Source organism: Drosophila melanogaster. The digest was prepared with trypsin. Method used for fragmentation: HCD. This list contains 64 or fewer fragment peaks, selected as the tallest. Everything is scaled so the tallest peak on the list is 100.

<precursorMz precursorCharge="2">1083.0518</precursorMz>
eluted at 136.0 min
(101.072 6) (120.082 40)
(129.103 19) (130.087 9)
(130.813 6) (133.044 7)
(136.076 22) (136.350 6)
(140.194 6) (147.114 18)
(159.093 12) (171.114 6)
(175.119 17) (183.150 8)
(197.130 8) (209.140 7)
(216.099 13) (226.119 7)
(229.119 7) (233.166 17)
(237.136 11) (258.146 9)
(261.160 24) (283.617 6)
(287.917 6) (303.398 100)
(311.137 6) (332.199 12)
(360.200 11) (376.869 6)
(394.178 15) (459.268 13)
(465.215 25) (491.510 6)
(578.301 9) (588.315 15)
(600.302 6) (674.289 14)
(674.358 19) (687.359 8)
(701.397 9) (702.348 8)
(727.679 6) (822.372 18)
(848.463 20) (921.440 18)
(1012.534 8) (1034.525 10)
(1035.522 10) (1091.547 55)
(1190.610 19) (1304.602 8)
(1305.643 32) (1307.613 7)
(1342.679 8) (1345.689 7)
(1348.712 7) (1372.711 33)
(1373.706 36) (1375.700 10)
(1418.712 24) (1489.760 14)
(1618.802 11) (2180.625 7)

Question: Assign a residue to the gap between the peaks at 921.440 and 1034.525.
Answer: A difference of 113.085 is observed; it matches leucine or isoleucine (L/I), residue mass 113.084.

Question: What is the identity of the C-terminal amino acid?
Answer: Residue: lysine (K).

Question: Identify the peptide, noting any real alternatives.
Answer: LFASQEALDVGLVDEIAC[Carbamidomethyl]SK (confident, 99%)

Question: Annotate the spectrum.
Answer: 101.072 [Q immonium], 120.082 [F immonium], 129.103 [y1-H2O], 130.087 [y1-NH3], 133.044 [C(cam) immonium], 147.114 [y1], 233.166 [a2], 261.160 [b2], 332.199 [b3], 394.178 [y3], 465.215 [y4], 578.301 [y5], 822.372 [y7], 921.440 [y8], 1034.525 [y9], 1035.522 [y9 M+1], 1091.547 [y10], 1190.610 [y11], 1305.643 [y12], 1489.760 [y14], 1618.802 [y15]

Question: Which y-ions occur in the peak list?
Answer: y1, y3, y4, y5, y7, y8, y9, y10, y11, y12, y14 and y15.